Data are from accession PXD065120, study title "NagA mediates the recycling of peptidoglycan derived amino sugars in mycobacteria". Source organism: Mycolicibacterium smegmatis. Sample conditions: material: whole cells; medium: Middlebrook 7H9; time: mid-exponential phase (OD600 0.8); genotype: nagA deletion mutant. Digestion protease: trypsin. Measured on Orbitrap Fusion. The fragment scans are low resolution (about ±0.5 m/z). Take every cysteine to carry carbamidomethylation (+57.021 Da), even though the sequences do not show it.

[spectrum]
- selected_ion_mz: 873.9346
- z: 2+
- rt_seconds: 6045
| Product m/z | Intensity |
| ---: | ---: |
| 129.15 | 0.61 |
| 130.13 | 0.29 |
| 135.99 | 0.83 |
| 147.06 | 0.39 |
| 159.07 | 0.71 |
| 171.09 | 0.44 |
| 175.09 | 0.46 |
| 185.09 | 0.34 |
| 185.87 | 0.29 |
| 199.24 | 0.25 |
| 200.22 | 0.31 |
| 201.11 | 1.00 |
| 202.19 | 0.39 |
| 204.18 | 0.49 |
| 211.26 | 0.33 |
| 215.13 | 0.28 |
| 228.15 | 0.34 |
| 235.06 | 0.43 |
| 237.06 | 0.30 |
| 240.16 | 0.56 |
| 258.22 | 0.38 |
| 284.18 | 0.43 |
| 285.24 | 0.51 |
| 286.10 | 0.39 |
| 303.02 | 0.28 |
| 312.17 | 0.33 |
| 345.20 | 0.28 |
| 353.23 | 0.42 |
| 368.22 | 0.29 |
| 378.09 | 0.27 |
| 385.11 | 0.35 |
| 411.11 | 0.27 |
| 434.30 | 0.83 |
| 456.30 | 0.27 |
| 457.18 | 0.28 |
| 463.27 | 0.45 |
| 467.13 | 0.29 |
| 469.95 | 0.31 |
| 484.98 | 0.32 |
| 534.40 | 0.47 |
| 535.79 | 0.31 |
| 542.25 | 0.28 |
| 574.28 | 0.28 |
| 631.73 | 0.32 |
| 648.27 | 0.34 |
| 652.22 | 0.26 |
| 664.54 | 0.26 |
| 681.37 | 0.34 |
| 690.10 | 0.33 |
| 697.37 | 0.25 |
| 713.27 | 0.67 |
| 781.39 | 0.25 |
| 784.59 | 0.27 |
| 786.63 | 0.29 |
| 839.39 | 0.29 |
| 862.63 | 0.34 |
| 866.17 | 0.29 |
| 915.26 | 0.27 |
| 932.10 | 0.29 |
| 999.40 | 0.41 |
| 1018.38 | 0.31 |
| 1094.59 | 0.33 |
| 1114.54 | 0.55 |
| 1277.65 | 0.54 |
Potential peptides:
#1 IGVTVYDMSSFITEGK, 99%
Mods: none; Bonds covered: 8 of 15; Species: Mycolicibacterium smegmatis; Neutral mass: 1745.855 Da
Annotation: 135.99 imm(Y), 434.30 y4, 129.15 y1-H2O, 1114.54 y10, 1277.65 y11, 204.18 y2, 171.09 b2, 353.23 b4-H2O, 999.40 y9, 147.06 y1, 781.39 y7